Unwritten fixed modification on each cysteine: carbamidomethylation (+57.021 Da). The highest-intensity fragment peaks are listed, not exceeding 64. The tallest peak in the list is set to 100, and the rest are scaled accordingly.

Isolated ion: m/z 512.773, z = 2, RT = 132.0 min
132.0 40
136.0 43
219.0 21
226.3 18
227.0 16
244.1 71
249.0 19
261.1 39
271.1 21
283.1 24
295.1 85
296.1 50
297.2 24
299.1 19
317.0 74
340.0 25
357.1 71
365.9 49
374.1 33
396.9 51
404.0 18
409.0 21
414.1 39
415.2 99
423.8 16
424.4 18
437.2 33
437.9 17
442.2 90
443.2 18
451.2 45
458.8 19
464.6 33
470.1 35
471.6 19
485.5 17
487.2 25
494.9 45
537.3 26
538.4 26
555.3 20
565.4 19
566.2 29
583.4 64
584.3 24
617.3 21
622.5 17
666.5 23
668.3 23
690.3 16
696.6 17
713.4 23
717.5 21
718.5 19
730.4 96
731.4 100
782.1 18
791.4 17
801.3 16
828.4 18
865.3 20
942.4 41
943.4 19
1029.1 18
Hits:
* DQLLLM(+15.99)YL 99%
Modifications: oxidation on M6
Monoisotopic mass: 1023.5311 Da
Bonds covered: 6 of 7
Species: Homo sapiens
Neutral mass: 1023.531 Da
Residues the ladder does not order: D1-Q2
Assignments:
132.0	y1
136.0	imm. Y
227.0	b2-NH3
244.1	b2
295.1	y2
357.1	b3
442.2	y3
443.2	y3 isotope
537.3	y4-H2O
555.3	y4
565.4	b5-H2O
583.4	b5
584.3	b5 isotope
668.3	y5
713.4	b6-NH3
730.4	b6

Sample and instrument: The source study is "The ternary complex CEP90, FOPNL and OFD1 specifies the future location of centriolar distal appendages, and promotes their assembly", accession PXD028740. organism=Homo sapiens. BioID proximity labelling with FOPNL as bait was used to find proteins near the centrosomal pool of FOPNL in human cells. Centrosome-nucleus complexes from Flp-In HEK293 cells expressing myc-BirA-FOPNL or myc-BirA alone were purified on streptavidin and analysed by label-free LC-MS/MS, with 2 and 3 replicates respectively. Experimental condition: strain: HEK293 Flp-In T-REx; material: centrosome-nucleus complexes; extract: streptavidin pull-down (BioID). The protein sample was treated with trypsin for digestion. The mass spectrometer used was Orbitrap Fusion, with CID as the fragmentation method. Fragments were measured at unit resolution, so match them within 0.5 m/z.